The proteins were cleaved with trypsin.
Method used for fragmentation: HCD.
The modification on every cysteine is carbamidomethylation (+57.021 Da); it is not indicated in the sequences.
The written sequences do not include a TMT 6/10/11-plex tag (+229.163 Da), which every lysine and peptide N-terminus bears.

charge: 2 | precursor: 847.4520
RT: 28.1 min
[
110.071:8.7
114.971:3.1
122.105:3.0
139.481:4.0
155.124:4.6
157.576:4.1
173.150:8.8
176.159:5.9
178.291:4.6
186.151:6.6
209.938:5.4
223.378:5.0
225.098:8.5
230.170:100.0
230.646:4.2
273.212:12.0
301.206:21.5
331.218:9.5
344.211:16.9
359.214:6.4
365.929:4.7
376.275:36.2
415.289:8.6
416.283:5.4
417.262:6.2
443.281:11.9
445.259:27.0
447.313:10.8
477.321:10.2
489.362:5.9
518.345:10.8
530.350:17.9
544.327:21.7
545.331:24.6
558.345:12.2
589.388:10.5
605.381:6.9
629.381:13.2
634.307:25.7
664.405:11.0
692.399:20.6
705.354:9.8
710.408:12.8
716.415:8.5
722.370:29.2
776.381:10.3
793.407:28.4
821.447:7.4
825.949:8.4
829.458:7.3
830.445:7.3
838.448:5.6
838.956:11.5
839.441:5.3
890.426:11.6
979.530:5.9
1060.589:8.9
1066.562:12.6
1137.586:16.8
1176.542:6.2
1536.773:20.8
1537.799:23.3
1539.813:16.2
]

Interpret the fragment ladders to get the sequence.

For the precursor at m/z 847.4520 in charge state 2+, the neutral mass is 1692.889 Da.

The y ions, taken from the C-terminus, build up from water plus a proton (19.018):
y1 376.275: +357.257 = K(+229.16)
y2 447.313: +71.038 = A
y3 518.345: +71.032 = A
y4 589.388: +71.043 = A
y? 1060.589: +471.201 = an open gap
From the final y ion to the whole peptide (MH+): 633.31 = an open gap

In the b series, reading runs from the N-terminus and begins at a proton (1.007):
b1 301.206: +300.199 = A with the terminal +229.16
b? 634.307: +333.101 = a gap, perhaps M(+15.99) + W
b? 705.354: +71.047 = A
b? 776.381: +71.027 = A
b? 890.426: +114.045 = N
b? 1176.542: +286.116 = an open gap
Last b -> MH+ - H2O (whole peptide): 499.34 = an open gap

From b 890.426, y 589.388 and the neutral mass: 215.09 = a gap, perhaps N + T, or Q + S

What the steps support is A{333.101}AAN{215.09}AAAK; they leave the rest open.

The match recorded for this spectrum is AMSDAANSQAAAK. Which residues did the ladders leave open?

333.101: MSD, 333.099 by calculation
215.09: SQ, 215.091 by calculation
Whole peptide: calculated 1692.887 Da, measured 1692.889.

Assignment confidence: confident
Identified fragments: [(376.275, "y1"), (447.313, "y2"), (518.345, "y3"), (589.388, "y4"), (1060.589, "y9"), (301.206, "b1"), (634.307, "b4"), (705.354, "b5"), (776.381, "b6"), (890.426, "b7"), (1176.542, "b10"), (273.212, "a1"), (838.448, "precursor-18^2"), (230.170, "tag ion")]